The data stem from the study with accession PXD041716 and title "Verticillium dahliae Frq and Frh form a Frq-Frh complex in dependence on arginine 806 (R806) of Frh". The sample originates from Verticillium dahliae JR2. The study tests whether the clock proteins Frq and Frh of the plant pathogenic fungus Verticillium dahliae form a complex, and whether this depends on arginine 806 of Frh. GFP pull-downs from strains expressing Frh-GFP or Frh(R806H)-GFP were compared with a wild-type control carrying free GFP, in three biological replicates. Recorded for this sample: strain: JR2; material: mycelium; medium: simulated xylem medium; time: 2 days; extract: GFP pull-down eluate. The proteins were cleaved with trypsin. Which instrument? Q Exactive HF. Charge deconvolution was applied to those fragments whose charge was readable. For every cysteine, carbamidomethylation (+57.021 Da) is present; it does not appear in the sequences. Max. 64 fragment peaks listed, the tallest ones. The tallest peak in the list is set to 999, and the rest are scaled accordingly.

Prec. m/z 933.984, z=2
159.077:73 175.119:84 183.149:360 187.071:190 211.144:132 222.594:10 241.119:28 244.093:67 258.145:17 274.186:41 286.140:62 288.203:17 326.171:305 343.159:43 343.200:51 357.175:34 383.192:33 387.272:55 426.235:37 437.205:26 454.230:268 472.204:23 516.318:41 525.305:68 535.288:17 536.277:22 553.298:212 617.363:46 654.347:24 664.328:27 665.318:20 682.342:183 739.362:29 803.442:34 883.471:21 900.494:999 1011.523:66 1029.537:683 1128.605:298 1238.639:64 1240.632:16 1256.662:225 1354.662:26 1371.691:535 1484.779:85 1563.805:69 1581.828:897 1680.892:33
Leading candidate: DAVPIDQVEPWTEIVR
P(correct): 99%
Modifications: none
Calculated mass: 1865.9523 Da
Share of listed intensity explained: 94%
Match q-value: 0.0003
Order not fixed by the main ion series: D1-A2
Interpreted peaks:
159.08  a2
175.12  y1
183.15  int PI-CO
187.07  b2
211.14  int PI
244.09  int DQ
258.15  a3
274.19  y2
286.14  b3
326.17  int PID
343.16  int DQV
357.18  int IDQ
383.19  b4
387.27  y3
454.23  int PIDQ
472.20  int DQVE
516.32  y4
553.30  int PIDQV
617.36  y5
682.34  int PIDQVE
739.36  b7
803.44  y6
883.47  y7-NH3
900.49  y7
1011.52  y8-H2O
1029.54  y8
1128.61  y9
1256.66  y10
1354.66  y11-NH3
1371.69  y11
1484.78  y12
1563.81  y13-H2O
1581.83  y13
1680.89  y14